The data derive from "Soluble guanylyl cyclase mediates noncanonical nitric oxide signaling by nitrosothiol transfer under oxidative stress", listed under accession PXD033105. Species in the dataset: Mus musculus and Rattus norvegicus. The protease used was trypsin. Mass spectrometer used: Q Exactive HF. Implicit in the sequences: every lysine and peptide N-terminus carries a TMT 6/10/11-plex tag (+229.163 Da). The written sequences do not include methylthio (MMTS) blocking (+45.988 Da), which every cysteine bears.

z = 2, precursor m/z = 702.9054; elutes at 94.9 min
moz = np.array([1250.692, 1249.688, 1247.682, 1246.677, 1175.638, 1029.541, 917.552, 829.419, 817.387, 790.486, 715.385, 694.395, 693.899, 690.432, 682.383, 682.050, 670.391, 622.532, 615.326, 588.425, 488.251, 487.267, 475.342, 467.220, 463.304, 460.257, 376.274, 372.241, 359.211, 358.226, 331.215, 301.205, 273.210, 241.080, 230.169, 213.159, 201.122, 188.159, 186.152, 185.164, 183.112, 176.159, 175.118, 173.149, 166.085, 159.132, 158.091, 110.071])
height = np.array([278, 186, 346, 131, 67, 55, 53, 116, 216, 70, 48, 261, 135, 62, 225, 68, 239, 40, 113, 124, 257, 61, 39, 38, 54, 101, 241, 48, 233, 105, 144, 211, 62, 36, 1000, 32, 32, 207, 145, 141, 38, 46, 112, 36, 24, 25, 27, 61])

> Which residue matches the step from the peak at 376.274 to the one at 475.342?
Gap of 99.068 observed, consistent with residue mass 99.068 for valine (V).

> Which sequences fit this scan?
AAQDSDLVK
Match confidence: very strong, 99%
Other possibilities: -

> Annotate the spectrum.
y1	376.27
y2	475.34
y3	588.43
y5	790.49
b1	301.21
b2	372.24
b4	615.33
b6	817.39
b8	1029.54
a1	273.21
prec-H2O^2+	693.90
prec-NH3^2+	694.40
tag ion	230.17

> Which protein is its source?
Torsin-1A-interacting protein 1 (Tor1aip1, Q921T2, Mus musculus), residues 462 to 470; it is shared, with other genes numbering 1.

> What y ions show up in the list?
y1, y2, y3 and y5.

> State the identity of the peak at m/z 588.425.
m/z 588.425 is assigned as y3, that is, the last 3 residues (LVK), charge 1+.